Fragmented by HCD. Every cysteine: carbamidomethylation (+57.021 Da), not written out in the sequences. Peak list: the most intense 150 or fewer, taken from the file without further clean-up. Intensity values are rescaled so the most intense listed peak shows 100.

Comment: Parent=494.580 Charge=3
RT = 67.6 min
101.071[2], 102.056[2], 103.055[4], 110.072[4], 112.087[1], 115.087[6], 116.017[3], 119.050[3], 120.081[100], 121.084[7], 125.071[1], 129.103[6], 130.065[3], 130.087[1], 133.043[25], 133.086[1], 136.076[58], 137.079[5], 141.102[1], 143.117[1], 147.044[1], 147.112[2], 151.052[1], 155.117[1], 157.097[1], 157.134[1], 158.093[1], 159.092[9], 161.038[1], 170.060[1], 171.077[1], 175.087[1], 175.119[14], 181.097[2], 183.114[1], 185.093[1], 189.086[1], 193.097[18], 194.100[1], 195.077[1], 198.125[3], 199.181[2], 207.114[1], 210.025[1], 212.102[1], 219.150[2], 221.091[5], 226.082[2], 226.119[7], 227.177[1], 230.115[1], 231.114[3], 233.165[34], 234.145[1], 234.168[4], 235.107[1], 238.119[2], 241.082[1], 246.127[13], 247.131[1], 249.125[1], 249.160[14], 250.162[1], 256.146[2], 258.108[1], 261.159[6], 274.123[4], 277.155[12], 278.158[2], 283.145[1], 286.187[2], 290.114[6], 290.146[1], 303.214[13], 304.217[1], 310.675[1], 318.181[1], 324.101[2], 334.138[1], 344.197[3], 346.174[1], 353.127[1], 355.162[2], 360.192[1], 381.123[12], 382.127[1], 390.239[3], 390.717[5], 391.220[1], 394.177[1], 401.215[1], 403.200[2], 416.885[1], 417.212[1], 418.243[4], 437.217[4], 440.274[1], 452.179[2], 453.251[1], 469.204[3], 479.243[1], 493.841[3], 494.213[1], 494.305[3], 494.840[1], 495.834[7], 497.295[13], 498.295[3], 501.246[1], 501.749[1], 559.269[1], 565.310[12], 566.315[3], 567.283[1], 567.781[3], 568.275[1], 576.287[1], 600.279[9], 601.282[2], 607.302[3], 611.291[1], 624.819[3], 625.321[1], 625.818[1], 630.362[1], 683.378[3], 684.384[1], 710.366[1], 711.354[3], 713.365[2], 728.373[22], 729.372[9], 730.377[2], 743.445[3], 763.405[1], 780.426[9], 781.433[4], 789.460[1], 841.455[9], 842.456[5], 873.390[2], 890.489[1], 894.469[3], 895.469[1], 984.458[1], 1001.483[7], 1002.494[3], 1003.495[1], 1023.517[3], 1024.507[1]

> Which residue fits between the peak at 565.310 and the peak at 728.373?
Delta = 163.063; match: tyrosine (Y) (residue mass 163.063).

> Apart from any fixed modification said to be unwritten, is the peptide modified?
Negative.

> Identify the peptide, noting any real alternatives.
FIGYCIYFDRK, 99%

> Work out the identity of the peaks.
120.08 -> imm. F; 136.08 -> imm. Y; 233.17 -> a2+; 133.04 -> imm. C(cam); 728.37 -> y5+; 193.10 -> GY-CO internal; 249.16 -> IY-CO internal; 246.13 -> CI-CO internal; 303.21 -> y2+; 381.12 -> GYC internal; 565.31 -> y4+; 277.16 -> IY internal; 729.37 -> y5+ 13C; 841.46 -> y6+; 1001.48 -> y7+; 121.08 -> imm. F 13C; 129.10 -> y1-H2O+; 261.16 -> b2+; 221.09 -> GY internal; 842.46 -> y6+ 13C; 137.08 -> imm. Y 13C; 418.24 -> y3+; 234.17 -> a2+ 13C; 274.12 -> CI internal; 1002.49 -> y7+ 13C; 566.32 -> y4+ 13C; 711.35 -> y5-NH3+; 278.16 -> IY internal 13C; 147.11 -> y1+; 286.19 -> y2-NH3+; 730.38 -> y5+ 13C2; 324.10 -> YC internal; 247.13 -> CI-CO internal 13C; 194.10 -> GY-CO internal 13C; 318.18 -> b3+; 250.16 -> IY-CO internal 13C; 401.22 -> y3-NH3+; 501.25 -> y7++; 304.22 -> y2+ 13C; 382.13 -> GYC internal 13C; 130.09 -> y1-NH3+; 112.09 -> imm. R-NH3; 611.29 -> y9++; 984.46 -> y7-NH3+; 501.75 -> y7++ 13C; 1003.50 -> y7+ 13C2; 710.37 -> y5-H2O+

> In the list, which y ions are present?
y1, y2, y3, y4, y5, y6, y7 and y9.

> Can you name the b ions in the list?
b2 and b3.